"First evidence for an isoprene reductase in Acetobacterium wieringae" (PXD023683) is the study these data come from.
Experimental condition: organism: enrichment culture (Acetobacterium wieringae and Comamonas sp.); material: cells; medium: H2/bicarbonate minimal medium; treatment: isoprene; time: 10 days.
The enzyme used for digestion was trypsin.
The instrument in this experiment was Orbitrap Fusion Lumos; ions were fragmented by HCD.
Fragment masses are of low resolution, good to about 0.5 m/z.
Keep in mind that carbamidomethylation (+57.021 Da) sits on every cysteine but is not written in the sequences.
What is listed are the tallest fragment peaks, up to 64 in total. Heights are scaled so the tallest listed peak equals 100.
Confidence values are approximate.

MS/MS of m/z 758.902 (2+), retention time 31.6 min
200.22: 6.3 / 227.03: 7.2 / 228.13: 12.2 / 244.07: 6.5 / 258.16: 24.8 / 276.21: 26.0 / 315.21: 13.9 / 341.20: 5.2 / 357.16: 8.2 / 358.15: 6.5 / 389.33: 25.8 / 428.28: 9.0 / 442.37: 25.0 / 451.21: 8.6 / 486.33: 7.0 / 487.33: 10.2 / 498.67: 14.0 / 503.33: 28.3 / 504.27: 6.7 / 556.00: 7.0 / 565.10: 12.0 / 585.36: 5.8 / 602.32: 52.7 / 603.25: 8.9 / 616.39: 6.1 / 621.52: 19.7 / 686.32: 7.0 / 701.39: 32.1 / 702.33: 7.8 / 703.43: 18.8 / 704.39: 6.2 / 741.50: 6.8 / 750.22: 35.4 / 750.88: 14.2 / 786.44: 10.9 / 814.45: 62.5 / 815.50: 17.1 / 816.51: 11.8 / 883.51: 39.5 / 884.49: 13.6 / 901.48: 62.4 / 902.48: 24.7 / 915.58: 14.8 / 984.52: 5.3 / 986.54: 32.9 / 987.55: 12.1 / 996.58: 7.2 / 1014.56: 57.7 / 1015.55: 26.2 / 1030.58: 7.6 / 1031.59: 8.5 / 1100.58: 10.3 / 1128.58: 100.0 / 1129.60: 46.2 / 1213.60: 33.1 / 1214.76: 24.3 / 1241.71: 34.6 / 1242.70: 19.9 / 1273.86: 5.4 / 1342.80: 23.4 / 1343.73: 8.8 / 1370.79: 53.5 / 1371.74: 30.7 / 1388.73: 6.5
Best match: SRNEDVLSINLEK
Chance of being right: 0.99
Competing matches: none
PTMs: none; Monoisotopic mass: 1515.7893 Da; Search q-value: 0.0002
Fragment ions: b2-17 at 227.03, b2 at 244.07, y2-18 at 258.16, y2 at 276.21, b3-17 at 341.20, y3 at 389.33, y4-17 at 486.33, b4 at 487.33, y4 at 503.33, y4 iso1 at 504.27, b10^2 at 565.10, b5-17 at 585.36, b5 at 602.32, b5 iso1 at 603.25, y5 at 616.39, b11^2 at 621.52, b6 at 701.39, b6 iso1 at 702.33, y6 at 703.43, y6 iso1 at 704.39, precursor-18^2 at 750.22, a7 at 786.44, b7 at 814.45, b7 iso1 at 815.50, y7 at 816.51, b8-18 at 883.51, b8 at 901.48, b8 iso1 at 902.48, y8 at 915.58, b9-18 at 996.58, b9 at 1014.56, b9 iso1 at 1015.55, y9 at 1030.58, a10 at 1100.58, b10 at 1128.58, b10 iso1 at 1129.60, b11 at 1241.71, b11 iso1 at 1242.70, y11 at 1273.86, a12 at 1342.80, b12 at 1370.79, b12 iso1 at 1371.74